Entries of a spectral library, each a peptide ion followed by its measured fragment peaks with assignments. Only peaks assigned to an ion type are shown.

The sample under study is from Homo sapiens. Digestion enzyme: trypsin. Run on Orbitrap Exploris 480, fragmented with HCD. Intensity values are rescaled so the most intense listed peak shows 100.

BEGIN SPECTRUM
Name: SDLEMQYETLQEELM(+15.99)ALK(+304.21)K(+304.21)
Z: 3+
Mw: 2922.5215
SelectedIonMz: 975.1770
#Mass|Intensity|annotation
451.319|100|y1
445.192|62|b4
305.214|49|whole tag
136.075|41|immonium Y
316.150|39|b3
243.133|37|internal-LE
883.621|29|y2
825.506|26|y9-CH4SO(2+)
932.571|26|y11-CH4SO(2+)
997.093|25|y12-CH4SO(2+)
964.572|23|y11(2+)
793.475|23|y8(2+)
260.106|22|internal-MQ
1067.742|22|y4
203.066|21|b2
534.375|21|y4(2+)
857.504|21|y9(2+)
1150.777|19|y5-CH4SO
914.047|17|y10(2+)
607.892|16|y5(2+)
996.707|16|y3
1078.628|15|y13-CH4SO(2+)
1110.626|14|y13(2+)
442.314|14|y2(2+)
576.231|14|b5
358.160|14|internal-DLE
882.047|13|y10-CH4SO(2+)
498.856|12|y3(2+)
761.477|12|y8-CH4SO(2+)
1029.094|11|y12(2+)
728.955|11|y7(2+)
215.139|11|internal-TL
664.435|11|y6(2+)
696.957|11|y7-CH4SO(2+)
867.354|10|b7
704.290|10|b6
1214.779|10|y5
417.198|10|a4
427.182|10|b4-H2O
500.235|10|internal-LQEE
293.112|9|internal-YE
END SPECTRUM
Est. probability: 99%

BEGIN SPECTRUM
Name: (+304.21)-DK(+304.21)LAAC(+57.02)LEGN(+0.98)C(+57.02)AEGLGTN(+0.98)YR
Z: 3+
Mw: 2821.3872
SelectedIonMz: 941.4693
#Mass|Intensity|annotation
338.182|100|y2
175.119|21|y1
305.214|14|whole tag
634.368|12|b6(2+)
1141.491|12|y10
841.454|10|b10(2+)
781.379|10|y7
136.076|10|immonium Y
1313.533|10|y12
518.836|8|b4(2+)
420.240|7|b1
554.355|7|b5(2+)
1050.022|6|b14(2+)
921.471|6|b11(2+)
755.432|6|b8(2+)
690.912|6|b7(2+)
1442.588|6|y13
483.316|5|b3(2+)
935.463|4|prec-H2O(3+)
1243.113|4|b18(2+)
435.199|4|y3-H2O
910.427|4|y8
158.093|4|y1-NH3
321.155|4|y2-NH3
453.209|4|y3
1041.013|4|b14-H2O(2+)
611.278|3|y5
END SPECTRUM
Est. probability: 98%

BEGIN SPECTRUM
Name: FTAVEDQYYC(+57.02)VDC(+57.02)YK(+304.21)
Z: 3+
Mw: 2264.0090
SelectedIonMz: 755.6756
#Mass|Intensity|annotation
136.076|100|immonium Y
451.319|99|y1
614.382|44|y2
120.081|33|immonium F
889.441|33|y4
305.214|31|whole tag
774.412|22|y3
302.149|18|b3-H2O
231.112|17|b2-H2O
232.111|16|internal-C(+57.02)V-CO
954.421|14|b8
375.133|12|internal-C(+57.02)VD
244.092|9|internal-DQ
155.081|8|internal-TA-H2O
324.101|8|internal-YC(+57.02)
791.355|7|b7
373.134|7|internal-EDQ
1148.544|7|y6
221.128|6|a2
871.433|6|y4-H2O
988.503|6|y5
276.065|6|internal-DC(+57.02)
548.270|5|b5
173.092|5|internal-TA
296.107|5|internal-YC(+57.02)-CO
407.155|5|internal-DQY
536.199|5|internal-EDQY
260.106|5|internal-C(+57.02)V
END SPECTRUM
Est. probability: 99%